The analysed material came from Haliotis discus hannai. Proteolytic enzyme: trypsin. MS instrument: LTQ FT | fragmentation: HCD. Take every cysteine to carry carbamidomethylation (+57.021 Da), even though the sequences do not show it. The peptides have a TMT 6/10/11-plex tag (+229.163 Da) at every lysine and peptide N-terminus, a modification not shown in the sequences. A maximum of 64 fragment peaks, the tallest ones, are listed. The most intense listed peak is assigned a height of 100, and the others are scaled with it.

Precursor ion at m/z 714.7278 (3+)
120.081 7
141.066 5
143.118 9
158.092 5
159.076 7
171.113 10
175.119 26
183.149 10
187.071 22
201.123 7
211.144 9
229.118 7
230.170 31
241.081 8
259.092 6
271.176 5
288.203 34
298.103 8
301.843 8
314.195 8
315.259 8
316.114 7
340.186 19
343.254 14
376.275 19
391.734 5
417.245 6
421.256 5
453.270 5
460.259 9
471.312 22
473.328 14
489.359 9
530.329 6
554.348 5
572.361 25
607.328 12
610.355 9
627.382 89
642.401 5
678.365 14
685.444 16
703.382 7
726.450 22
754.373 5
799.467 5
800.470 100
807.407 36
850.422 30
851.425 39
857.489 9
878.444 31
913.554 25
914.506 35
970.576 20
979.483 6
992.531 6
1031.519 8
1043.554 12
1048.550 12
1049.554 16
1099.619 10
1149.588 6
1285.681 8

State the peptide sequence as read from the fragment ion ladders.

Charge 3+ and m/z 714.7278 put the neutral mass of the precursor at 2141.162 Da.

y ions read from the C-terminal end; the starting point is water plus a proton (19.018):
y1 175.119: +156.101 = R
y2 288.203: +113.084 = L/I
y3 417.245: +129.042 = E
y4 530.329: +113.084 = L/I
y5 627.382: +97.053 = P
y6 726.450: +99.068 = V
y7 857.489: +131.039 = M
y8 914.506: +57.017 = G
y9 1043.554: +129.048 = E
Taking the last y ion from MH+ leaves 1098.61 = a gap (residues unknown)

The b series is read from the N-terminus and starts from a proton (1.007):
b1 343.254: +342.247 = L/I with the terminal +229.16
b2 471.312: +128.058 = Q
b3 572.361: +101.049 = T
b4 685.444: +113.083 = L/I
b5 800.470: +115.026 = D
b6 913.554: +113.084 = L/I
b7 970.576: +57.022 = G
b8 1099.619: +129.043 = E
b? 1285.681: +186.062 = maybe W, or A + D, or E + G; order not shown

With a calculated mass of 2141.160 Da, IQTLDLGEEGMVPLEIR is the matched peptide. Caveat: nothing in these steps tells L from I.

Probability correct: 0.99
Matched peaks: 175.119: y1 +R | 288.203: y2 +I | 417.245: y3 +E | 530.329: y4 +L | 627.382: y5 +P | 314.195: y5^2+ | 726.450: y6 +V | 857.489: y7 +M | 914.506: y8 +G | 1043.554: y9 +E | 343.254: b1 +I | 471.312: b2 +Q | 572.361: b3 +T | 685.444: b4 +L | 800.470: b5 +D | 913.554: b6 +L | 970.576: b7 +G | 1099.619: b8 +E | 1285.681: b10 +EG | 158.092: y1-NH3 | 271.176: y2-NH3 | 610.355: y5-NH3 | 554.348: b3-H2O | 315.259: a1 | 143.118: internal-LG-CO | 159.076: internal-GE-CO | 171.113: internal-LG | 183.149: internal-PL-CO | 187.071: internal-GE | 201.123: internal-LD-CO | 211.144: internal-PL | 229.118: internal-LD | 241.081: internal-EE-H2O | 259.092: internal-EE | 298.103: internal-GEE-H2O | 316.114: internal-GEE | 340.186: internal-PLE | 453.270: internal-PLEI | 230.170: tag ion